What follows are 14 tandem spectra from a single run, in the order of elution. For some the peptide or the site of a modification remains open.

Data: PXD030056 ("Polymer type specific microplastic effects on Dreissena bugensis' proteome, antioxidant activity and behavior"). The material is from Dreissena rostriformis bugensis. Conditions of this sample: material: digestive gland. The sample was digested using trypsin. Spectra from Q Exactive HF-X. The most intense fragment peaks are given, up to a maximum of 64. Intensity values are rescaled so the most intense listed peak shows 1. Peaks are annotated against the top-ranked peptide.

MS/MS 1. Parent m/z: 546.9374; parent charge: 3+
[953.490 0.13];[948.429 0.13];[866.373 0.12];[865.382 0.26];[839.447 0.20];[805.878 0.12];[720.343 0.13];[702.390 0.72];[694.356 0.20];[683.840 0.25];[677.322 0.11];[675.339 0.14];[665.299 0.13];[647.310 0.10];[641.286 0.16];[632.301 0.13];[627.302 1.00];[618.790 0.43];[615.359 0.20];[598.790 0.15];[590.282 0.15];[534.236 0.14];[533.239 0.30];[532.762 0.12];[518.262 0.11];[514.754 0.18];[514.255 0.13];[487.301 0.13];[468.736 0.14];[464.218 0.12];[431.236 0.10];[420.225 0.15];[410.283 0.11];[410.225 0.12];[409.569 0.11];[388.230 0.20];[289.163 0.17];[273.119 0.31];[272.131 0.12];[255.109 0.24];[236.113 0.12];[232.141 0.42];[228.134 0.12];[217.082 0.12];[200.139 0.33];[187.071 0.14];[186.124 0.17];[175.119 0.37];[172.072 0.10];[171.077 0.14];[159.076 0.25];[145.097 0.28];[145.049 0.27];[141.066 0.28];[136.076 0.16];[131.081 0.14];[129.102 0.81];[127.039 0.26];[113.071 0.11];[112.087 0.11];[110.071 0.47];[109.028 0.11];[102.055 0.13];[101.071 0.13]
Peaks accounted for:
101.07,immonium Q
102.06,immonium E
110.07,immonium H
112.09,immonium R-NH3
131.08,a2
141.07,b2-H2O
159.08,b2
172.07,int. GN
175.12,y1
200.14,int. NI-CO
228.13,int. NI
255.11,b3-H2O
273.12,b3
289.16,y2
388.23,y3
420.23,y7 2+
468.74,y8-NH3 2+
487.30,y4
532.76,y9-H2O 2+
590.28,y10-NH3 2+
598.79,y10 2+
615.36,y5
618.79,y11-NH3 2+
627.30,y11 2+
683.84,y12 2+
702.39,y6
839.45,y7
953.49,y8
Rank 1: GTNIGNENHSQVVNR (prob. 99%)

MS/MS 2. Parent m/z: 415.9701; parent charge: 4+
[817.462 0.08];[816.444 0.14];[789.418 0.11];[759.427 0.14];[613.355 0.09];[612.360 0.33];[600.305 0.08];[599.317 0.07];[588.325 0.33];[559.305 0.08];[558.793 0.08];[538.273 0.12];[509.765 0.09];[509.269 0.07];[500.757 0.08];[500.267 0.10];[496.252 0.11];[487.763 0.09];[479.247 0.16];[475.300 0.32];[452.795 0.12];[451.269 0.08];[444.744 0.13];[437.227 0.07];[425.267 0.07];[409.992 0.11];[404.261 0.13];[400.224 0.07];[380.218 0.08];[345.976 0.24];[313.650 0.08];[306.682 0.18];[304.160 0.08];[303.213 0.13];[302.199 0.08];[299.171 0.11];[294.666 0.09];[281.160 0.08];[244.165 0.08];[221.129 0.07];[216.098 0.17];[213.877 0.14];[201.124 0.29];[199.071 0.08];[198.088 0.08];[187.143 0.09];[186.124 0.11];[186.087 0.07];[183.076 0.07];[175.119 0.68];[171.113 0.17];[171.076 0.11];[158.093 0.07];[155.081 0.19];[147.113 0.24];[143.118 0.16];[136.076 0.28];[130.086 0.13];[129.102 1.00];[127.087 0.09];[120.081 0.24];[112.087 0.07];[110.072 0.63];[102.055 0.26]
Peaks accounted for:
110.07,immonium H
112.09,immonium R-NH3
120.08,immonium F
158.09,y1-NH3
175.12,y1
183.08,b2-NH3
281.16,b3-H2O
299.17,b3
303.21,y2
306.68,y5 2+
380.22,y6 2+
400.22,b4
404.26,y3
475.30,y4
479.25,y8-NH3 2+
487.76,y8 2+
496.25,b5-H2O
612.36,y5
759.43,y6
Rank 1: QAVTNATNTFHATKR via the M+1 peak (prob. 99%)

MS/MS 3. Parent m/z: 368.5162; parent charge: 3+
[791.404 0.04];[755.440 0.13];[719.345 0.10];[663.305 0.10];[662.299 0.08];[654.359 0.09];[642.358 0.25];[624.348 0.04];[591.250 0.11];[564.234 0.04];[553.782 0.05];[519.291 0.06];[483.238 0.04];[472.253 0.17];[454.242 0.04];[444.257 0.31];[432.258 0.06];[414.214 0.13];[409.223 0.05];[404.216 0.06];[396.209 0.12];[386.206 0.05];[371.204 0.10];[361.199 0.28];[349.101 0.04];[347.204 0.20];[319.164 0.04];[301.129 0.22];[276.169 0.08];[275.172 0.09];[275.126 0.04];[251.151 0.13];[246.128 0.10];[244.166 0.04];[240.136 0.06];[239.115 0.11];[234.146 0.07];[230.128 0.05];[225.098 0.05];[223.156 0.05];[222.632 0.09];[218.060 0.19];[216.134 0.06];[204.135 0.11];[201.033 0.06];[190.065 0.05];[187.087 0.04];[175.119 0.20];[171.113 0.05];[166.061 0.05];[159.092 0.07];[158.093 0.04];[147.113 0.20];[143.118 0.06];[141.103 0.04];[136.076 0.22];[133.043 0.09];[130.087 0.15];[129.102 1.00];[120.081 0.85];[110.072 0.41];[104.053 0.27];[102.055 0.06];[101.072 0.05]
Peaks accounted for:
104.05,immonium M
110.07,immonium H
129.10,y1-H2O
130.09,y1-NH3
133.04,immonium C(cam)
147.11,y1
216.13,y2-H2O
234.15,y2
349.10,b3
371.20,y3
409.22,int. GITH
454.24,y4-H2O
472.25,y4
624.35,y6-H2O
642.36,y6
755.44,y7
Rank 1: MGC[+57.0215]LGITHSK (prob. 99%)

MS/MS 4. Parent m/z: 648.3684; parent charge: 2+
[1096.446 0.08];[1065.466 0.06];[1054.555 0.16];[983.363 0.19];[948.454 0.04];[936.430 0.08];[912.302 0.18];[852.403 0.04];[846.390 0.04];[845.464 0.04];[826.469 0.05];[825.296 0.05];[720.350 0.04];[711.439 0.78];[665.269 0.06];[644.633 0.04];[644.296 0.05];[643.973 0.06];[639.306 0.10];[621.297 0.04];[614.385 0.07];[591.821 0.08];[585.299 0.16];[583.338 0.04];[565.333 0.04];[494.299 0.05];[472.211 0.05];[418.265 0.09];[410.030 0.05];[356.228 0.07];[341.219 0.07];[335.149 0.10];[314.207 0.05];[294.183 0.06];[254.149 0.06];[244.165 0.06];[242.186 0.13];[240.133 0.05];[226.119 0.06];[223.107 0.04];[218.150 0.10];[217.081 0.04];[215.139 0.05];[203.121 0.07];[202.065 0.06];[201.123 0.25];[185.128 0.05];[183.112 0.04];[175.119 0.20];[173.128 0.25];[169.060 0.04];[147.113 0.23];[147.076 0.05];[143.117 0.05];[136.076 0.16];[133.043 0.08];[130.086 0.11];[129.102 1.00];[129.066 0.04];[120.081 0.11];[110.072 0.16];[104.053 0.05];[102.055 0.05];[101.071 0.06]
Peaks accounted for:
129.10,y1-H2O
130.09,y1-NH3
147.11,y1
201.12,y2-NH3
218.15,y2
242.19,b2
294.18,int. PPV
314.21,y3-NH3
356.23,b3
418.27,y4
472.21,int. KNND
494.30,int. PPVSL
565.33,int. PPVSLA
585.30,b5
591.82,y11 2+
614.39,y6
711.44,y7
826.47,y8
1054.56,y10
Rank 1: LKNNDPPVSLAK (prob. 99%)

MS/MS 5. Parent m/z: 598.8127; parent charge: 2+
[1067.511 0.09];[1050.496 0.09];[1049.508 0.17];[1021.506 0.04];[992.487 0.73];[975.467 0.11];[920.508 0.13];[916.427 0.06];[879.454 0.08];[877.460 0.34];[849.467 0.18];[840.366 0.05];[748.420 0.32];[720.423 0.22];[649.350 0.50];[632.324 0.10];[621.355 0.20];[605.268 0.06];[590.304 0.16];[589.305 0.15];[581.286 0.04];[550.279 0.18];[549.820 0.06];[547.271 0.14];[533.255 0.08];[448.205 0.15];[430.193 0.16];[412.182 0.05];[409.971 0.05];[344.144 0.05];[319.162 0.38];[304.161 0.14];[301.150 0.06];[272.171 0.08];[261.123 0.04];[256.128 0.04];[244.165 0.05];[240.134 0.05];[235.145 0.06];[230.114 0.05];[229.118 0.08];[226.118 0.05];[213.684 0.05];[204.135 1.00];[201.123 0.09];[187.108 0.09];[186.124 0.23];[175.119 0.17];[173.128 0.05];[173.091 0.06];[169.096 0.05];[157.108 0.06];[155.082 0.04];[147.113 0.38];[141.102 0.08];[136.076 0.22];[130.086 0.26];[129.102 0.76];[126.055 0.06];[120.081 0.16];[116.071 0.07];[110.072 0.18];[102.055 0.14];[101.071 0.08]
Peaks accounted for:
102.06,immonium E
129.10,y1-H2O
130.09,y1-NH3
136.08,immonium Y
147.11,y1
186.12,y2-H2O
187.11,y2-NH3
201.12,int. VE-CO
204.14,y2
229.12,int. VE
301.15,y3-H2O
319.16,y3
344.14,int. VED
430.19,y4-H2O
448.21,y4
533.26,b4-NH3
547.27,y5
550.28,b4
589.31,precursor-H2O 2+
621.36,a5
632.32,b5-NH3
649.35,b5
720.42,a6
748.42,b6
849.47,a7
877.46,b7
975.47,b8-NH3
992.49,b8
1021.51,y9-H2O
1049.51,b9
Rank 1: RYVMVVEDGK via the M+1 peak (prob. 99%)

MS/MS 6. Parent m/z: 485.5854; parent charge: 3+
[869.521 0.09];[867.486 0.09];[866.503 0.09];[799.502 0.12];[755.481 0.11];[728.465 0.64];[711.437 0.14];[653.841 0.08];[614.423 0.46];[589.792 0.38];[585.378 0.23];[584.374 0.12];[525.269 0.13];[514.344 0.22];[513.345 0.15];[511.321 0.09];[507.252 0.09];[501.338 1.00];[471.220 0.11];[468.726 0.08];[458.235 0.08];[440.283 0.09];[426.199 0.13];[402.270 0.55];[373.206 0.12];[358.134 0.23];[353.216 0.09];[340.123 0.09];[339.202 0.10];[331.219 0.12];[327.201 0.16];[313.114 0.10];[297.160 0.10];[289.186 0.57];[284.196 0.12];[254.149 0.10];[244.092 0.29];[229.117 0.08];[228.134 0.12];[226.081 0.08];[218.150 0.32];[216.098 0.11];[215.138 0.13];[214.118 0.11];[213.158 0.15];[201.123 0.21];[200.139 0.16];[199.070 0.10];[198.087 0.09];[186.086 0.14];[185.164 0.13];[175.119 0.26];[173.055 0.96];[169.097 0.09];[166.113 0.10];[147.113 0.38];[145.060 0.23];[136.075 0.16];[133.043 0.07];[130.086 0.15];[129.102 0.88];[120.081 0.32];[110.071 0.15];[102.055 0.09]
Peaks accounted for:
102.06,immonium E
120.08,immonium F
166.11,y2 2+
175.12,y1
297.16,y4 2+
331.22,y2
468.73,y7 2+
525.27,y8 2+
589.79,y9 2+
653.84,y10 2+
Rank 1: FKEIVEDFDRR via the M+1 peak (prob. 90%)

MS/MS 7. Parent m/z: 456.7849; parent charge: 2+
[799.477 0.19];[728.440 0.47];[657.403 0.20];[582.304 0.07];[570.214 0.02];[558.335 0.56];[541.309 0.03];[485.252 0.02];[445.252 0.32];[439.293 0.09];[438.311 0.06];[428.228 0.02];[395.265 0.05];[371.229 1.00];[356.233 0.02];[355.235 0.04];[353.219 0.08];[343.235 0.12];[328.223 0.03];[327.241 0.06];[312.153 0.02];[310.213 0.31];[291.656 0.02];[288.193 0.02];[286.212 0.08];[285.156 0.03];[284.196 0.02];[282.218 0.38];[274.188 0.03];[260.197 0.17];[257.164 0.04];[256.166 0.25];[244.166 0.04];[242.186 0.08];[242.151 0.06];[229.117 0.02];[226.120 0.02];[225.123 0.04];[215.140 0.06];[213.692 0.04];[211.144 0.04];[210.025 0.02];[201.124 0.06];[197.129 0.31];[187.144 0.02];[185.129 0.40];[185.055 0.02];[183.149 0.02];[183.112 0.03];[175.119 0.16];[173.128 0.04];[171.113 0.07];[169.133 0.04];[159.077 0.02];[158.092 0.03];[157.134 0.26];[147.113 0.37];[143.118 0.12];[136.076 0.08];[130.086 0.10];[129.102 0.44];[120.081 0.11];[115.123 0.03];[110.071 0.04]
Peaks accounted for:
157.13,a2
158.09,y1-NH3
175.12,y1
185.13,b2
242.15,int. AAV
256.17,b3
257.16,y2-NH3
274.19,y2
284.20,int. AVL
285.16,int. LGN
327.24,a4
355.24,b4
428.23,y4-NH3
445.25,y4
541.31,y5-NH3
558.34,y5
657.40,y6
728.44,y7
799.48,y8
Rank 1: LAAVLGNVR (prob. 99%)

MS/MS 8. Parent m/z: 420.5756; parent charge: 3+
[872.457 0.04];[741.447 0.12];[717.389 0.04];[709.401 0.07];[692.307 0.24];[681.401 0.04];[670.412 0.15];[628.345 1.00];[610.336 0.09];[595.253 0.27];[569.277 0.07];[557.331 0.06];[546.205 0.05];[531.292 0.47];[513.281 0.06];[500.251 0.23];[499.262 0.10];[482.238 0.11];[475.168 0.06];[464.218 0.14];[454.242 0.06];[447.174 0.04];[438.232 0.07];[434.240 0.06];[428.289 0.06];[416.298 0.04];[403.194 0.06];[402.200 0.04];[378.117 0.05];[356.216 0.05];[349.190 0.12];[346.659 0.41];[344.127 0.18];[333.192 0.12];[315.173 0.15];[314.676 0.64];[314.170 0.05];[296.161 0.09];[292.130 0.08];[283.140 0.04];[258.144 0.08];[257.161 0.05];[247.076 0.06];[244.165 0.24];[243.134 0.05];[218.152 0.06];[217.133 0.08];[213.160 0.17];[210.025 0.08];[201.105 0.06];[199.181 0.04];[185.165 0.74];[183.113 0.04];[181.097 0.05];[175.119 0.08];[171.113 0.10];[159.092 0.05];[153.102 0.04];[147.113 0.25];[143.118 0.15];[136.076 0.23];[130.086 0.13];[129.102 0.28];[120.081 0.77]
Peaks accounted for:
129.10,y1-H2O
130.09,y1-NH3
136.08,immonium Y
147.11,y1
257.16,y2-H2O
258.14,y2-NH3
438.23,y3
681.40,a6
709.40,b6
Rank 1: LNLRDPIYQK (prob. 60%)

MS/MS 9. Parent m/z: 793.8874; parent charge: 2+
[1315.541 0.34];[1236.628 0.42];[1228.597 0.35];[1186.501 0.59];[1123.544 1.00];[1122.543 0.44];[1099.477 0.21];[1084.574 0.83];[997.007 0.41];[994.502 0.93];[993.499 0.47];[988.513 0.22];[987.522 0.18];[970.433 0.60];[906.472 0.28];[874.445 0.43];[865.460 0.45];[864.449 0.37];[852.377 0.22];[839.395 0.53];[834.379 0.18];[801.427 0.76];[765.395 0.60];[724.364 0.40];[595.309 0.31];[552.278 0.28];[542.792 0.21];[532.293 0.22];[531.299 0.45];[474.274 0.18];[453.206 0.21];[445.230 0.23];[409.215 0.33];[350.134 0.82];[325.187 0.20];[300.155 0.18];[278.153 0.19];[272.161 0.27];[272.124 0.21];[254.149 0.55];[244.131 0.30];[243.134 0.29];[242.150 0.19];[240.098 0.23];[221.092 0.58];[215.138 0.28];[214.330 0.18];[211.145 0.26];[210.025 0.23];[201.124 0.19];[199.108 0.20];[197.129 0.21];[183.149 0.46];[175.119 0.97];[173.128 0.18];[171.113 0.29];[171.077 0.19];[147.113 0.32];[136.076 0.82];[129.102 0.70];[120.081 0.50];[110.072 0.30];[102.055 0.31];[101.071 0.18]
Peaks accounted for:
102.06,immonium E
136.08,immonium Y
175.12,y1
221.09,b2
300.16,int. GEL
350.13,b3
453.21,y3
552.28,y4
765.40,y6
864.45,y7
865.46,y7 isotope
993.50,y8
994.50,y8 isotope
1122.54,y9
1123.54,y9 isotope
Rank 1: YGELEEVNVVYDR via the M+2 peak (prob. 99%)

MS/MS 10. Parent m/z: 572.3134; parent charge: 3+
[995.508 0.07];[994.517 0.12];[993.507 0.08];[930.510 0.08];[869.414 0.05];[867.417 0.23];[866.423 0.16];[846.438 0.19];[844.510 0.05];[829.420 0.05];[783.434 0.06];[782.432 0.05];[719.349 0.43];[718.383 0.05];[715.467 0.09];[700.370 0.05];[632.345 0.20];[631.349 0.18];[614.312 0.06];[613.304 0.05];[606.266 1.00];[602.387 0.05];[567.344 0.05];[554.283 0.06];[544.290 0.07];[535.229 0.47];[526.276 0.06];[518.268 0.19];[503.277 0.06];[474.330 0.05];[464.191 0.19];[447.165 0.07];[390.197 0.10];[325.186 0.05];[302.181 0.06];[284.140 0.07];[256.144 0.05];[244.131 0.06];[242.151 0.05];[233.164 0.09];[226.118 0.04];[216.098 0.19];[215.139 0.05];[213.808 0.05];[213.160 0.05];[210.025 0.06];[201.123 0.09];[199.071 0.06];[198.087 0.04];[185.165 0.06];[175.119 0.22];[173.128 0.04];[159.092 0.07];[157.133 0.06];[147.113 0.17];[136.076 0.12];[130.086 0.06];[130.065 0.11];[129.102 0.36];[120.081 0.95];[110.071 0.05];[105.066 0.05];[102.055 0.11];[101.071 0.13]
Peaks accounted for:
101.07,immonium Q
102.06,immonium E
129.10,y1-H2O
130.09,y1-NH3
147.11,y1
159.09,immonium W
226.12,b3-NH3
474.33,y4
526.28,b5
602.39,y5
613.30,b6
614.31,b6 isotope
715.47,y6
719.35,b13-NH3 2+
844.51,y7
Rank 1: GGKPWSEQELQTLIK via the M+1 peak (prob. 90%)

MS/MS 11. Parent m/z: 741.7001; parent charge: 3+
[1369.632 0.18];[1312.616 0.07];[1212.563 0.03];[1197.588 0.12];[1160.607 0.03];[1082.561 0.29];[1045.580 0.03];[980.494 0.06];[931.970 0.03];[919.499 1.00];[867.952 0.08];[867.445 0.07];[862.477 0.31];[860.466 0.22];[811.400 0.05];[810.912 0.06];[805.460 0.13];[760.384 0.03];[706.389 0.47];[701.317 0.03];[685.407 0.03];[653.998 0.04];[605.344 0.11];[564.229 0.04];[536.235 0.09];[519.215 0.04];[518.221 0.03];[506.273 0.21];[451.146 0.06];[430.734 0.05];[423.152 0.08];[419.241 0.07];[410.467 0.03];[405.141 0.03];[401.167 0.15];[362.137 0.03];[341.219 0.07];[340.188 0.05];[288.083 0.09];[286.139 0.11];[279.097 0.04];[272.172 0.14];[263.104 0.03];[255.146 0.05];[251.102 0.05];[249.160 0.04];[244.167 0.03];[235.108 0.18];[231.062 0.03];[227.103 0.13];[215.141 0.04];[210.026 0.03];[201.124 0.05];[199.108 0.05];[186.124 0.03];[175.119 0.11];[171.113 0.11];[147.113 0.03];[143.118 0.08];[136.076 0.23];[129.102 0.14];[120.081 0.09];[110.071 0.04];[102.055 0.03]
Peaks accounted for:
102.06,immonium E
120.08,immonium F
175.12,y1
235.11,a2
263.10,b2
430.73,y7 2+
654.00,y17 3+
760.38,y13 2+
810.91,y14 2+
860.47,y7
867.45,y15 2+
867.95,y15 2+ isotope
931.97,y16 2+
980.49,y17 2+
1045.58,y9
1160.61,y10
Rank 1: DFPELTMEVDGKPESIMKR via the M+1 peak (prob. 99%)

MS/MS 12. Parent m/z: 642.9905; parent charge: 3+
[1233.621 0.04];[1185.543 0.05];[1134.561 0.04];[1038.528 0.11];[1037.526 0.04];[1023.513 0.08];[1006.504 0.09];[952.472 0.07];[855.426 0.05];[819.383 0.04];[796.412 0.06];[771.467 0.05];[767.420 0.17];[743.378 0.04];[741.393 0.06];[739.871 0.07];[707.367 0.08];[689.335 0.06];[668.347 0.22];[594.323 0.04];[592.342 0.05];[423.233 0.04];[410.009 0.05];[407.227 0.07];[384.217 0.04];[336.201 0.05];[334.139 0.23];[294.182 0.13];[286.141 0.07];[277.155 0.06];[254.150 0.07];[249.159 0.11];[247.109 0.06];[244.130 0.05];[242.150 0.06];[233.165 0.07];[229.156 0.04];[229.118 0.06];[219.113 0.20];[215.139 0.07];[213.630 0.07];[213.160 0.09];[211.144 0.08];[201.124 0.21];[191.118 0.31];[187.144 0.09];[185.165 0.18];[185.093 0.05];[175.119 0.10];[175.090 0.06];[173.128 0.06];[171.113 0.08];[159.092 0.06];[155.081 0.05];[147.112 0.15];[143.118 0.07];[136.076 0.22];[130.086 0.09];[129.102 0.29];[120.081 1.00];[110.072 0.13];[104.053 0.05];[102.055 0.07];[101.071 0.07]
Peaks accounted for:
101.07,immonium Q
110.07,immonium H
120.08,immonium F
129.10,y1-H2O
130.09,y1-NH3
143.12,int. IG-CO
147.11,y1
171.11,int. IG
173.13,int. TV-CO
191.12,a2
201.12,int. TV
219.11,b2
229.12,int. DI
254.15,y5 2+
277.16,y2-NH3
286.14,int. DIG
294.18,y2
334.14,b3
594.32,y6
739.87,y14 2+
741.39,y7
796.41,y15 2+
1006.50,y9
1134.56,y10
1233.62,y11
Rank 1: FADIGSTVQHQFSGGVFK via the M+2 peak (prob. 99%)

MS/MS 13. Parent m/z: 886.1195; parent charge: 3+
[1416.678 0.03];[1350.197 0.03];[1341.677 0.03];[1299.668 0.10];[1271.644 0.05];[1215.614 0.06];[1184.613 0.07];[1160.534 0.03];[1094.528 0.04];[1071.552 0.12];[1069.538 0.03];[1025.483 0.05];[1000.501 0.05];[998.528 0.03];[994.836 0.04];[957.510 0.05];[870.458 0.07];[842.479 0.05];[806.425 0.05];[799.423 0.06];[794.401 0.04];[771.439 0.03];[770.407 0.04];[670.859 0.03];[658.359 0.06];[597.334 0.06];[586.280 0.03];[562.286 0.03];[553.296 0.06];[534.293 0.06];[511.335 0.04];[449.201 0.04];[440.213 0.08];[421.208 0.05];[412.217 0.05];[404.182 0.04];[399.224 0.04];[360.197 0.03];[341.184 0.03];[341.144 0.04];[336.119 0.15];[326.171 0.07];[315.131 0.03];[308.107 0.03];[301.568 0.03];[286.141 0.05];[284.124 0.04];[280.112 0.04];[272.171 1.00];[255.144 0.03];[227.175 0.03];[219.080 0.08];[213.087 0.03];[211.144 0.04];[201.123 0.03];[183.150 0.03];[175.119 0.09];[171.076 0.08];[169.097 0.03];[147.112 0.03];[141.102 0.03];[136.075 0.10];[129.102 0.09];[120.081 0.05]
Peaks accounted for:
136.08,immonium Y
175.12,y1
183.15,int. PL-CO
211.14,int. PL
213.09,int. PD
219.08,a2
255.14,y2-NH3
272.17,y2
315.13,int. DAQ
326.17,int. PLD
341.18,y6-NH3 2+
597.33,y5
799.42,y7
870.46,y8
998.53,y9
1069.54,b19-H2O 2+
1184.61,y11
Rank 1: DMPDKELRPLYLDAQATTPLDPR via the M+1 peak (prob. 85%)

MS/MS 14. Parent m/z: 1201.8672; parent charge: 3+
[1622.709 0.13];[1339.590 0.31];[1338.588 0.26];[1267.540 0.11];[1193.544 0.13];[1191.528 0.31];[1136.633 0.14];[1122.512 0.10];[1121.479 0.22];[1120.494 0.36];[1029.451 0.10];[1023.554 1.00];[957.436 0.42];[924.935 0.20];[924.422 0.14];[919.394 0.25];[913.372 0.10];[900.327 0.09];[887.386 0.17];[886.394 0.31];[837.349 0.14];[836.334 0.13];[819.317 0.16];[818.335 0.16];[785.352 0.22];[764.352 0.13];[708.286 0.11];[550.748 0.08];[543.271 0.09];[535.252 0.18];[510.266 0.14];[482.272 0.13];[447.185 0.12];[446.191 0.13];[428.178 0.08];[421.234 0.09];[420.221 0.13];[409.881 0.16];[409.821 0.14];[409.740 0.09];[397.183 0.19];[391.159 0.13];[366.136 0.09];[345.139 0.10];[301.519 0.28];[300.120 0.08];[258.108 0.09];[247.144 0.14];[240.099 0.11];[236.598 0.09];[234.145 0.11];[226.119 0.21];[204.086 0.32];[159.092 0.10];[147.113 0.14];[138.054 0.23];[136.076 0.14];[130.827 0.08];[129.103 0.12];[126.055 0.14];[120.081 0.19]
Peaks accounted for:
120.08,immonium F
129.10,y1-H2O
136.08,immonium Y
147.11,y1
159.09,immonium W
234.15,y2
300.12,b3-H2O
345.14,int. SEQ
391.16,int. QFD
397.18,int. NPQG
420.22,y3
428.18,b4-H2O
446.19,b4
510.27,int. PQGNI
535.25,y4
708.29,b6
785.35,y6
818.34,b7-H2O
819.32,b7-NH3
836.33,b7
886.39,y7
924.42,y16 2+
957.44,y8
1029.45,b9-NH3
1120.49,y9
1191.53,y10
1338.59,y11
1339.59,y11 isotope
1622.71,b14-H2O
Rank 1: TSEQFDQPLTAC[+57.0215]DFNPQGNIFAYATSYDWSK via the M+2 peak (prob. 75%); or TSEQFDQPLTAC[+57.0215]DFNPQGN[+0.9840]IFAYATSYDWSK via the M+1 peak (prob. 5%); or TSEQFDQPLTAC[+57.0215]DFN[+0.9840]PQGNIFAYATSYDWSK via the M+1 peak (prob. 5%)